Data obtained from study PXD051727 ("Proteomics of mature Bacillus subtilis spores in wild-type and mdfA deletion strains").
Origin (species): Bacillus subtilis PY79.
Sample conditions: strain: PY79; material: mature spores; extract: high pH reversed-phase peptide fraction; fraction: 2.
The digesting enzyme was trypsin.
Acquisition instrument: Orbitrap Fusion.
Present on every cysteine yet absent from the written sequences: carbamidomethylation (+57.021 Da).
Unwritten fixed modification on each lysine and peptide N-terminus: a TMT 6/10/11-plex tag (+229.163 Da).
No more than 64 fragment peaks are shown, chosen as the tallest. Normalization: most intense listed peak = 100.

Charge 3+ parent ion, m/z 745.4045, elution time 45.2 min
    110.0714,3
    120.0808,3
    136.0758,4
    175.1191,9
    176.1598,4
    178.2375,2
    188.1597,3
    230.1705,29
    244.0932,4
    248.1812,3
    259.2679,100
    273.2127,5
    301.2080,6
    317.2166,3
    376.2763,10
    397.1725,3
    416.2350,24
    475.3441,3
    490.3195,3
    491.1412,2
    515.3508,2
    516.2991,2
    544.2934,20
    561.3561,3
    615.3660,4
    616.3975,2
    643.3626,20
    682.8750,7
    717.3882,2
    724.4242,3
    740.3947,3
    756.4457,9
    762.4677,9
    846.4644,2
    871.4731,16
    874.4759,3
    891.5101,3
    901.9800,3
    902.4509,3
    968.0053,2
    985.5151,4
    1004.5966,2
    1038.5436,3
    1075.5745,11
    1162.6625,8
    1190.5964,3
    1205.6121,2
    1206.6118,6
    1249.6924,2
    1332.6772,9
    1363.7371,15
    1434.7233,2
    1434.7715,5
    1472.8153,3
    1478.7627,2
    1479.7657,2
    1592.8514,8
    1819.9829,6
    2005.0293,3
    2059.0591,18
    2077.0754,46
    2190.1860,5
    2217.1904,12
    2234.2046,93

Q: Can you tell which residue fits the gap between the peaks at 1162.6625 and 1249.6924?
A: The step is 87.0299; serine (S) has residue mass 87.0320 and matches it.

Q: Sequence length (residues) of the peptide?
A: Residues: 16.

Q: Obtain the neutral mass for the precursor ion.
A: The neutral mass is 2233.192 Da, from (m/z − 1.00728) × 3.

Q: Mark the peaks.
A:
175.1191 y1 +R
317.2166 y3^2 +TK
762.4677 y4 +E
891.5101 y5 +E
1004.5966 y6 +L
1162.6625 y8 +GT
1249.6924 y9 +S
1363.7371 y10 +N
1478.7627 y11 +D
301.2080 b1 +A
416.2350 b2 +D
544.2934 b3 +Q
643.3626 b4 +V
756.4457 b5 +I
871.4731 b6 +D
985.5151 b7 +N
515.3508 y2-17
616.3975 y3-17
874.4759 y5-17
273.2127 a1
516.2991 a3
615.3660 a4
2234.2046 precursor
230.1705 tag ion
1479.7657 y11 isotope

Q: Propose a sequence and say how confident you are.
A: ADQVIDNSGTLEETKR
Confidence: 0.99